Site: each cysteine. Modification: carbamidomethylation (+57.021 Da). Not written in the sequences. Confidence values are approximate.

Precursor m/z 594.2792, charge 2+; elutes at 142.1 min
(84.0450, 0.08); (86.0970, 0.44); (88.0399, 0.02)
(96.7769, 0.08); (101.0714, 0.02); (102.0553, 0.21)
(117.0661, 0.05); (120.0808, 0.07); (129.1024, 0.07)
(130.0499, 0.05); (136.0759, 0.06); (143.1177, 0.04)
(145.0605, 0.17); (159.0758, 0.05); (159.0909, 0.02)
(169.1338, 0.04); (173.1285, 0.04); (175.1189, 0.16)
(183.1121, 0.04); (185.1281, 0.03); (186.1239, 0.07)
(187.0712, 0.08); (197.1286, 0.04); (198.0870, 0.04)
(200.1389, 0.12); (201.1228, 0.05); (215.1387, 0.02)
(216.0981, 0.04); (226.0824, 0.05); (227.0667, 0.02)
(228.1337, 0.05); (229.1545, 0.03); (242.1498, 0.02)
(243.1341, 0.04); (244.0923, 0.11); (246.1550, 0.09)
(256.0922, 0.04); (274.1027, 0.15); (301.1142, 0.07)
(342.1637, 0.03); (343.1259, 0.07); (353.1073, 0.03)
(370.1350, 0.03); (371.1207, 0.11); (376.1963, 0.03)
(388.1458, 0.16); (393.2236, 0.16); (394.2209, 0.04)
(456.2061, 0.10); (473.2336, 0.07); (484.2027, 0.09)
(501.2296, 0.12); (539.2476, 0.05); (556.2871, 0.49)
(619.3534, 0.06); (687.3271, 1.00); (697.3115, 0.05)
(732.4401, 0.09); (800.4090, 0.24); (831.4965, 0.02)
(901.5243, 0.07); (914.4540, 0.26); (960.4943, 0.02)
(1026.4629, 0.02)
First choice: SGENIMYFAR
Conf.: 0.99
Formula: C52H78N14O16S
Calculated monoisotopic mass: 1186.5441 Da
Error: -0.2 ppm
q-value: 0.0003
Neutral mass: 1186.544 Da
Stretches of unproven order: S1-G2
Peaks accounted for: 84.0450 imm(E-H2O); 86.0970 imm(L/I); 102.0553 imm(E); 117.0661 a2; 120.0808 imm(F); 136.0759 imm(Y); 145.0605 b2; 159.0758 internal GE-CO; 175.1189 y1; 187.0712 internal GE; 200.1389 internal NI-CO; 216.0981 internal EN-CO; 226.0824 internal EN-H2O; 228.1337 internal NI; 244.0923 internal EN; 246.1550 y2; 256.0922 b3-H2O; 274.1027 b3; 301.1142 internal GEN; 370.1350 b4-H2O; 371.1207 b4-NH3; 376.1963 y3-NH3; 388.1458 b4; 393.2236 y3; 473.2336 a5; 484.2027 b5-NH3; 501.2296 b5; 556.2871 y4; 687.3271 y5; 800.4090 y6; 914.4540 y7; 1026.4629 y8-NH3

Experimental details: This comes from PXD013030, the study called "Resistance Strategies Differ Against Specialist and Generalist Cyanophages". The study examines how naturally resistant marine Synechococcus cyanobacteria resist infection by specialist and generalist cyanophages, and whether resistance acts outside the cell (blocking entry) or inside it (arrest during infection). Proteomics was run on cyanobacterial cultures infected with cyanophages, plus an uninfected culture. The sample: organism: Synechococcus; treatment: cyanophage infection. Digestion of the proteins employed trypsin. The peptide ions were fragmented by HCD; the mass spectrometer was Q Exactive.